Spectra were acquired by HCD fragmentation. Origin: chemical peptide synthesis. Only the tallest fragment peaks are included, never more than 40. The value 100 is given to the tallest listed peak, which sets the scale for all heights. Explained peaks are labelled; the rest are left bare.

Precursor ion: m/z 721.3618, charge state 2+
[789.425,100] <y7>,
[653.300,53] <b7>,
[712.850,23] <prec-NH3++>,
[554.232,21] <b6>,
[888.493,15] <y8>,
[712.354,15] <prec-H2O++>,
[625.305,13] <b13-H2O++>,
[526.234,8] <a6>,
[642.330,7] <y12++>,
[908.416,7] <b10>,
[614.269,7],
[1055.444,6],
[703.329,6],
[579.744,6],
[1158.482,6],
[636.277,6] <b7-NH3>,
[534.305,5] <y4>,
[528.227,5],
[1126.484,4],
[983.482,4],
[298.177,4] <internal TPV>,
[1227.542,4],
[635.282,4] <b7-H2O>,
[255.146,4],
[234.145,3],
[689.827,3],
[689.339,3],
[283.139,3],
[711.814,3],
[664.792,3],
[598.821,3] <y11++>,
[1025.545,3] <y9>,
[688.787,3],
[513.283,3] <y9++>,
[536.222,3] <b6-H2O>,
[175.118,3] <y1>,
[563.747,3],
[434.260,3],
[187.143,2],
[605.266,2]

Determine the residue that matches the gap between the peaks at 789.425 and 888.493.
Observed difference: 99.068. Matching residue: valine (V). Residue mass: 99.068.

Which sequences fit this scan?
SASNGHVPGTPVYR [very strong, 99%]